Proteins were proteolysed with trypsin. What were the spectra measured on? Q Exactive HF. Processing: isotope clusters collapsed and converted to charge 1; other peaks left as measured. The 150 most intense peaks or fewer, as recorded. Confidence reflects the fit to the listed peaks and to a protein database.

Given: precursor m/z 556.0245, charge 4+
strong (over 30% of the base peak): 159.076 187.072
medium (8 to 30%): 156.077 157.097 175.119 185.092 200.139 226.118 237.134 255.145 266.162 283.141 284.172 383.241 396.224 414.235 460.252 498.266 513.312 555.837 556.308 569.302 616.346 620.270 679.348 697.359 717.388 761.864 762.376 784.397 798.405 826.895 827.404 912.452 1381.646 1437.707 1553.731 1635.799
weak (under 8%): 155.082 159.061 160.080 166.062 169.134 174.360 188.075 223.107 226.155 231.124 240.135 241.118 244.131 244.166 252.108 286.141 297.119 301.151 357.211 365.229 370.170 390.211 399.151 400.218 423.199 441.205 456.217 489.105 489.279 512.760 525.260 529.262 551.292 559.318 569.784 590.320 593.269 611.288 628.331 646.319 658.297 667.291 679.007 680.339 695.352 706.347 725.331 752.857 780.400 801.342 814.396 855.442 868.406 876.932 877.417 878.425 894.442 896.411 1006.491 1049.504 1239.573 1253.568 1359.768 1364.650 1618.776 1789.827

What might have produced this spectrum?
1. DAVGDKLDETKHNTQADVHK (0.99)

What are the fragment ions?
284.172: y2
383.241: y3
498.266: y4
569.302: y5
697.359: y6
798.405: y7
912.452: y8
1049.504: y9
525.260: y9++
761.864: y13++
1635.799: y14
679.007: y18+++
187.072: b2
286.141: b3
814.396: b8
826.895: b15++
266.162: y2-H2O
365.229: y3-H2O
551.292: y5-H2O
679.348: y6-H2O
680.339: y6-NH3
780.400: y7-H2O
894.442: y8-H2O
695.352: y12-H2O++
752.857: y13-H2O++
1618.776: y14-NH3
646.319: b12-H2O++
159.076: a2
157.097: int. VG
237.134: int. VH
244.131: int. DK
252.108: int. HN
301.151: int. GDK
357.211: int. DKL
400.218: int. VGDK
414.235: int. GDKL
423.199: int. ADVH
160.080: a2 13C
188.075: b2 13C
827.404: b15++ 13C

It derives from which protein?
Glucose-repressible protein (BJF96_g1474, A0A2J8DG17), residues 47 to 66.

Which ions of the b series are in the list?
b2, b3, b8 and b15.

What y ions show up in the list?
y2, y3, y4, y5, y6, y7, y8, y9, y13, y14 and y18.

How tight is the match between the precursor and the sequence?
Taking 556.0265 as the calculated m/z, the error equals -3.7 ppm.